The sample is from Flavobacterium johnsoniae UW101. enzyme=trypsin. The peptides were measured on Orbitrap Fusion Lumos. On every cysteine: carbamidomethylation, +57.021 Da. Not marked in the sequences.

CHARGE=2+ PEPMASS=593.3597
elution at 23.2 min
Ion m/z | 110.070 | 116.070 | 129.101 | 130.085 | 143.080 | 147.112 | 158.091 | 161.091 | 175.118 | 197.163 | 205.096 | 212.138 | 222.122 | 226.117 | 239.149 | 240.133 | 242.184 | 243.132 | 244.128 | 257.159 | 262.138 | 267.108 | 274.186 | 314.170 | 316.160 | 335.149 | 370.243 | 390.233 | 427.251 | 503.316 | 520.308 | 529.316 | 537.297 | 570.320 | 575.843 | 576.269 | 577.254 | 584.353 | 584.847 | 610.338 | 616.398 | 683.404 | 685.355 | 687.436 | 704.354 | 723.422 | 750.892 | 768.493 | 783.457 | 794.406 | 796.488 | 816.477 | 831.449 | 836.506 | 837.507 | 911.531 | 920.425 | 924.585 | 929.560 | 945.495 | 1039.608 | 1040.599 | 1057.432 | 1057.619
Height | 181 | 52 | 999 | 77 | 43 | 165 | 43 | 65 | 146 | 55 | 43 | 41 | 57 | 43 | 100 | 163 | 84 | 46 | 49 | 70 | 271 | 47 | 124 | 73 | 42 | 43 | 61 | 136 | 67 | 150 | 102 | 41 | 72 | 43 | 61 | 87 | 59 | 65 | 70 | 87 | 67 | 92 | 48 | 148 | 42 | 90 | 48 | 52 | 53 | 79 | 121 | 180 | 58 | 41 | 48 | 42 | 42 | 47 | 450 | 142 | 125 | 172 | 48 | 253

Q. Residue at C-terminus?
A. Residue: lysine (K).

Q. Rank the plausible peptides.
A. KQLEALLKDK 0.99

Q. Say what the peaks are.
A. y1-H2O 129.10, y1-NH3 130.09, y1 147.11, b2-H2O 239.15, b2-NH3 240.13, internal LK 242.18, internal LE 243.13, y2-H2O 244.13, b2 257.16, y2 262.14, internal LEA 314.17, b3 370.24, y3 390.23, internal LEAL 427.25, y4 503.32, b9++ 520.31, y9++ 529.32, b5 570.32, precursor-H2O++ 584.35, precursor-NH3++ 584.85, y5 616.40, b6 683.40, y6 687.44, a7 768.49, b7 796.49, y7 816.48, b8 924.59, y8 929.56, b9 1039.61, y9-NH3 1040.60, y9 1057.62